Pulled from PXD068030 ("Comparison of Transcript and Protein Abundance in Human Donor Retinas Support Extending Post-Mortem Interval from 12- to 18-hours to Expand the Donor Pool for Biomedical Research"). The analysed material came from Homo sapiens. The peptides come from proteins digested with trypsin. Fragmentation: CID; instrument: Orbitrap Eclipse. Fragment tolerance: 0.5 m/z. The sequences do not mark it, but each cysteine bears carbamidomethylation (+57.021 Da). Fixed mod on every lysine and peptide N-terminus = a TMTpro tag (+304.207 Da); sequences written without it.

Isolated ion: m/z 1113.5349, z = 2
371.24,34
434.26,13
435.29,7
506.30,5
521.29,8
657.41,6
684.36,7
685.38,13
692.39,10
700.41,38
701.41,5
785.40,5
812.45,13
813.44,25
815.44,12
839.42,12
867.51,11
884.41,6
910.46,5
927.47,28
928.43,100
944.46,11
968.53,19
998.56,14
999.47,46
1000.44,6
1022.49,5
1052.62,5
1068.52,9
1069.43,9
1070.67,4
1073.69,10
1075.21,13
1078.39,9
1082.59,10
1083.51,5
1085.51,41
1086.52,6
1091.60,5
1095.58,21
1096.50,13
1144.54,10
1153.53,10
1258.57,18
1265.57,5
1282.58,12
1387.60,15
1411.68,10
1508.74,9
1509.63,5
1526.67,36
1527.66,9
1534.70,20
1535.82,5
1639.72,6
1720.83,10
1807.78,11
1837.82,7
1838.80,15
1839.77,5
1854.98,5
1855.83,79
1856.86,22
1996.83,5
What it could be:
1. NSWFENAEEDLTDPVR 0.99
Molecular formula: C91[13C]7H145N23[15N]2O34 | Calculated monoisotopic mass: 2225.0561 Da | Precursor error: -0.4 ppm | Matched intensity: 55% | Source protein: Spectrin alpha chain, non-erythrocytic 1 (SPTAN1, Q13813) | Position in protein: 2104-2119 | Species: Homo sapiens | Neutral mass: 2225.055 Da | Specificity: one end was not made by the enzyme
Fragment ions:
* 371.24 = y3
* 506.30 = b2
* 685.38 = y12-H2O^2+
* 692.39 = b3
* 700.41 = y6
* 701.41 = y6 isotope
* 815.44 = y7
* 839.42 = b4
* 927.47 = y8-NH3
* 944.46 = y8
* 968.53 = b5
* 1073.69 = y9
* 1082.59 = b6
* 1083.51 = b6 isotope
* 1144.54 = y10
* 1153.53 = b7
* 1258.57 = y11
* 1265.57 = b8-NH3
* 1282.58 = b8
* 1387.60 = y12
* 1411.68 = b9
* 1508.74 = b10-H2O
* 1526.67 = b10
* 1527.66 = b10 isotope
* 1534.70 = y13
* 1535.82 = y13 isotope
* 1639.72 = b11
* 1720.83 = y14
* 1807.78 = y15
* 1837.82 = b13-H2O
* 1838.80 = b13-NH3
* 1839.77 = b13-NH3 isotope
* 1855.83 = b13
* 1856.86 = b13 isotope